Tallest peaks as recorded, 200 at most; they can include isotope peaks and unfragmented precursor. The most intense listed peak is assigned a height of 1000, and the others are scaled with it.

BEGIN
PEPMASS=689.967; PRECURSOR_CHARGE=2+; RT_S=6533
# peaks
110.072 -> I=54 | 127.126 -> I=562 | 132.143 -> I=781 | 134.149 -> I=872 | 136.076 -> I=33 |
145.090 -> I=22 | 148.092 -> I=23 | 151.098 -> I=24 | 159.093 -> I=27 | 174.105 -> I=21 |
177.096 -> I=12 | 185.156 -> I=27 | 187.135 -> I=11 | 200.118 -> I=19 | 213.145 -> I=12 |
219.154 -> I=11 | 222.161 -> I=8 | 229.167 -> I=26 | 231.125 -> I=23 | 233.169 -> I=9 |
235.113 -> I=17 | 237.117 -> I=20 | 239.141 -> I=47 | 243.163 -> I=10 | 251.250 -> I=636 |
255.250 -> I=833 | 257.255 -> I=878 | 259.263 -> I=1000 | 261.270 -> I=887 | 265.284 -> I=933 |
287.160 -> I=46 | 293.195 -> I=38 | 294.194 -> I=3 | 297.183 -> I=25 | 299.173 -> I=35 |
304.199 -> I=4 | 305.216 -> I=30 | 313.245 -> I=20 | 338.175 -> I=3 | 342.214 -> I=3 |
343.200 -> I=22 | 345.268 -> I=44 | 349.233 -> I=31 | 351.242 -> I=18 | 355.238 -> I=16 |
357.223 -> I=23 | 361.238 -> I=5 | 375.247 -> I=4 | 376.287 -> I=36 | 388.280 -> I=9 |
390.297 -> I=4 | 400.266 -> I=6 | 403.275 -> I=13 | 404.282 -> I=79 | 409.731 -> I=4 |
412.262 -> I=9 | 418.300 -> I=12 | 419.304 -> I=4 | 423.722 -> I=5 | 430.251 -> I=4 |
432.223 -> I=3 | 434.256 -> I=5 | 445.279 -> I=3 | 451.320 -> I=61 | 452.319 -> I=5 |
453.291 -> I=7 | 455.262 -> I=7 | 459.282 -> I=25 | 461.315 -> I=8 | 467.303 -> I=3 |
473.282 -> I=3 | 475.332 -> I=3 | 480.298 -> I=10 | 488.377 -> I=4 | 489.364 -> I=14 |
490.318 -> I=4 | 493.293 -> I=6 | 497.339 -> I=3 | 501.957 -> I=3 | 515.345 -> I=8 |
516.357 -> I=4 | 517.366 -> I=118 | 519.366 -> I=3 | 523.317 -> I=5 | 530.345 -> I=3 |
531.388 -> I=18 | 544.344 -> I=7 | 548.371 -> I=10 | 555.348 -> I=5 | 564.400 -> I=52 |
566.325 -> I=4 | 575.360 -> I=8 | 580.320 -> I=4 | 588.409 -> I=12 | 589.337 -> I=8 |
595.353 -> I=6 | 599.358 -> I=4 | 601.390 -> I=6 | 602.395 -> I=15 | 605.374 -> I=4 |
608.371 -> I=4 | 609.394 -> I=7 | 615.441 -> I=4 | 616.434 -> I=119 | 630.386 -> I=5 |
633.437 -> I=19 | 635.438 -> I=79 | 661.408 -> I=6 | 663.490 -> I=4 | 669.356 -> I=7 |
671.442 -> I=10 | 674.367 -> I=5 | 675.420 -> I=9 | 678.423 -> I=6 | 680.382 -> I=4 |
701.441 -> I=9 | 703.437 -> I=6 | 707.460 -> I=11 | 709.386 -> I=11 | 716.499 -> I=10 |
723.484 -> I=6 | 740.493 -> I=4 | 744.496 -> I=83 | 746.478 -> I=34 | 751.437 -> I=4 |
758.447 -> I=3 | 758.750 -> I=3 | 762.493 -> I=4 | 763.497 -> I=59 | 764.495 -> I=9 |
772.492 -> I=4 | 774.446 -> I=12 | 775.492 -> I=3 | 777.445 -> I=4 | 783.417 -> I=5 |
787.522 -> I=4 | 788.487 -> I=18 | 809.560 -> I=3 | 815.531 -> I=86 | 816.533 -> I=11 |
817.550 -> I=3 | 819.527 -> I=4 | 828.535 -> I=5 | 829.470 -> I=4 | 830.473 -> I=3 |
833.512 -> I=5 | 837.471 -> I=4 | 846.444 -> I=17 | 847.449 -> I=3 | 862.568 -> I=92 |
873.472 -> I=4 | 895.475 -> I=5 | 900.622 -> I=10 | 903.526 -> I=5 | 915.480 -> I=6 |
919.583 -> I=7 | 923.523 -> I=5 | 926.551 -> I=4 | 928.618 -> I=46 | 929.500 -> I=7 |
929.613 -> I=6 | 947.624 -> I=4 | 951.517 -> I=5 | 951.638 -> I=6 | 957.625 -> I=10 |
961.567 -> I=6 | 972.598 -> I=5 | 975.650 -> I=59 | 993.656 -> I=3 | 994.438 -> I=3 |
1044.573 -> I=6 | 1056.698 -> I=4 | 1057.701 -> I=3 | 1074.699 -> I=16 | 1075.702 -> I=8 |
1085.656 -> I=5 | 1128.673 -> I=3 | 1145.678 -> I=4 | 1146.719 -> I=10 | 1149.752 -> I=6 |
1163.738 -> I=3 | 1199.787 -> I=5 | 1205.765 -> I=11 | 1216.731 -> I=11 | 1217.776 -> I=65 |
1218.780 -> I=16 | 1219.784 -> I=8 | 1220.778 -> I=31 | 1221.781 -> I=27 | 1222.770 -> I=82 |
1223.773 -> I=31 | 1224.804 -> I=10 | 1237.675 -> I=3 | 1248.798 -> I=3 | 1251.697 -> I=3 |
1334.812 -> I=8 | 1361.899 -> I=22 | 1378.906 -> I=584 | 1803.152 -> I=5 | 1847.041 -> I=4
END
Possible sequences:
  (+304.21)-VIVQALK(+304.21) (leaning)
  (+304.21)-VLVQAIK(+304.21) (doubtful)
I/L variants: identical fragment masses.
Observed mass: 1377.919 Da
Assigned peaks (first sequence):
y1 451.320
y2 564.400
y3 635.438
y4 763.497
y5 862.568
y6 975.650
b1 404.282
b2 517.366
b3 616.434
b4 744.496
b5 815.531
b6 928.618
y4-NH3 746.478
a1 376.287
a4 716.499
a6 900.622
whole tag 305.216
reporter 127.126
reporter 132.143
reporter 134.149
y1 iso1 452.319
y4 iso1 764.495
b5 iso1 816.533
b6 iso1 929.613

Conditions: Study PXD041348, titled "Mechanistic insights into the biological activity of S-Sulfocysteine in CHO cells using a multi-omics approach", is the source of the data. The origin of the sample is Cricetulus griseus. The digesting enzyme was trypsin. The peptides were measured on timsTOF Pro.